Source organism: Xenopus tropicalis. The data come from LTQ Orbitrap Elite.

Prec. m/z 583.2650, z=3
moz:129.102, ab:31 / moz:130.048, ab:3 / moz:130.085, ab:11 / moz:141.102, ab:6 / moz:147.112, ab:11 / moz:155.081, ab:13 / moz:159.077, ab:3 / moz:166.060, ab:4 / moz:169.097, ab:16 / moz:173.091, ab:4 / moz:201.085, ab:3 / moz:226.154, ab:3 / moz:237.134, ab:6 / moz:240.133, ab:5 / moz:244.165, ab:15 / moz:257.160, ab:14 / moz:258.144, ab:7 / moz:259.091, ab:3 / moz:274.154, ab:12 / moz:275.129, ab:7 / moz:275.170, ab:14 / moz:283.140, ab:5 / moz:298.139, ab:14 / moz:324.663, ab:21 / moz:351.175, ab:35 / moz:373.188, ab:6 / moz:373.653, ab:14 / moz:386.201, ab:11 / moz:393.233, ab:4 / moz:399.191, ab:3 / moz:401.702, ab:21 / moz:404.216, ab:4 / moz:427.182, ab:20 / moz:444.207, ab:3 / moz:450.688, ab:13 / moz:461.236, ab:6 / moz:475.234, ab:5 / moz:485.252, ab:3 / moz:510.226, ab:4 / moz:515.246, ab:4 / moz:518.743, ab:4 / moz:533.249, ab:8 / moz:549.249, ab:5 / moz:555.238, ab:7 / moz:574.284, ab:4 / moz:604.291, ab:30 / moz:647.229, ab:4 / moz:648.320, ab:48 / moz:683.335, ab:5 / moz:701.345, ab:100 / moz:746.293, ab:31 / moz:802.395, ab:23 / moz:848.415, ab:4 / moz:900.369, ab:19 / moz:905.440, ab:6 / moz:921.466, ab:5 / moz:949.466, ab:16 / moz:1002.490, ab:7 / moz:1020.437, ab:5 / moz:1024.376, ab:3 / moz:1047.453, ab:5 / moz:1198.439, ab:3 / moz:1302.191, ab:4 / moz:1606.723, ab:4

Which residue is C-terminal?
Lysine, i.e. K.

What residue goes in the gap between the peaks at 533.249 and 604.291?
gap=71.042; residue=alanine (A); residue mass=71.037

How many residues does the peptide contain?
Residue count: 15.

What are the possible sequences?
VHRAS(ph)DPGFPAEEQK
Estimated probability: 0.99
Competing matches: none found

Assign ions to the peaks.
147.11,y1
275.17,y2
404.22,y3
533.25,y4
604.29,y5
701.35,y6
351.18,y6 2+
848.42,y7
905.44,y8
1002.49,y9
237.13,b2
393.23,b3
746.29,b6
373.65,b6 2+
900.37,b8
450.69,b8 2+
1047.45,b9
129.10,y1-H2O
130.09,y1-NH3
257.16,y2-H2O
258.14,y2-NH3
386.20,y3-H2O
515.25,y4-H2O
683.34,y6-H2O
444.21,y8-H2O 2+
648.32,b6-H3PO4
324.66,b6-H3PO4 2+
373.19,b7-H3PO4 2+
802.40,b8-H3PO4
401.70,b8-H3PO4 2+
949.47,b9-H3PO4
475.23,b9-H3PO4 2+
141.10,int PA-CO
155.08,int PG
169.10,int PA
173.09,int AE-CO
201.09,int AE
259.09,int EE
298.14,int PAE
427.18,int PAEE
555.24,int PAEEQ

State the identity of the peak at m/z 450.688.
m/z 450.688 = b8 2+; the first 8 residues (VHRASDPG), charge 2+.

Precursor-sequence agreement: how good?
With a calculated m/z of 583.2648, the error comes to +0.3 ppm.